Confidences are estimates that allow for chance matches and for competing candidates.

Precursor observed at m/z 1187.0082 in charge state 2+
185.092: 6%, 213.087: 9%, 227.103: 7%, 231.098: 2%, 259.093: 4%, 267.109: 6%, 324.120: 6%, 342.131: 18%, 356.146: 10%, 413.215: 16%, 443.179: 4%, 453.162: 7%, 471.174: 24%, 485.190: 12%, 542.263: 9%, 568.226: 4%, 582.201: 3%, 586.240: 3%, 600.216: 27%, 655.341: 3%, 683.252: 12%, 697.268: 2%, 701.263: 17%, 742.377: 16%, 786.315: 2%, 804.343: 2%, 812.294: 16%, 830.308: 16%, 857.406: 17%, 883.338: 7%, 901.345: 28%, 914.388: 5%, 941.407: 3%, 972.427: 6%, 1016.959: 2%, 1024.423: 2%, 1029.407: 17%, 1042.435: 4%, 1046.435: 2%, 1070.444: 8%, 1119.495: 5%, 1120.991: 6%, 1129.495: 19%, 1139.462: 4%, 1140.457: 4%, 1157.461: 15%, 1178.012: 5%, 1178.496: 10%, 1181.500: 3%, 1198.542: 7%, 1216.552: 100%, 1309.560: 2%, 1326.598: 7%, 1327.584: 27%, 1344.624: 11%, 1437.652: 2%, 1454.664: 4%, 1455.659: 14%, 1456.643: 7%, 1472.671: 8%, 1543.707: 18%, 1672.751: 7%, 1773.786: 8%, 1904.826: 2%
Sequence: DPEEETEAQQPFDDSLEHEK
Conf.: near certain
PTMs: none
Chemical formula: C99H145N25O43
Calculated mass: 2371.9928 Da
Taxon: Homo sapiens
Peak assignments: 413.215 -> y3+, 542.263 -> y4+, 655.341 -> y5+, 742.377 -> y6+, 857.406 -> y7+, 972.427 -> y8+, 1119.495 -> y9+, 1216.552 -> y10+, 1344.624 -> y11+, 1472.671 -> y12+, 1543.707 -> y13+, 1672.751 -> y14+, 1773.786 -> y15+, 1129.495 -> y19++, 213.087 -> b2+, 342.131 -> b3+, 471.174 -> b4+, 600.216 -> b5+, 701.263 -> b6+, 830.308 -> b7+, 901.345 -> b8+, 1029.407 -> b9+, 1157.461 -> b10+, 1198.542 -> y10-H2O+, 1326.598 -> y11-H2O+, 1327.584 -> y11-NH3+, 1454.664 -> y12-H2O+, 1455.659 -> y12-NH3+, 1120.991 -> y19-NH3++, 324.120 -> b3-H2O+, 453.162 -> b4-H2O+, 582.201 -> b5-H2O+, 683.252 -> b6-H2O+, 812.294 -> b7-H2O+, 883.338 -> b8-H2O+, 1139.462 -> b10-H2O+, 185.092 -> a2+, 443.179 -> a4+, 1178.012 -> p-H2O++, 1178.496 -> p-NH3++, 227.103 -> internal PE, 231.098 -> internal ET, 259.093 -> internal EE, 267.109 -> internal EH, 356.146 -> internal PEE, 485.190 -> internal PEEE, 586.240 -> internal PEEET, 1140.457 -> b10-H2O+ 13C

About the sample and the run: The sample was obtained from Homo sapiens. Enzymatic digestion was performed using trypsin. Which fragmentation method? HCD.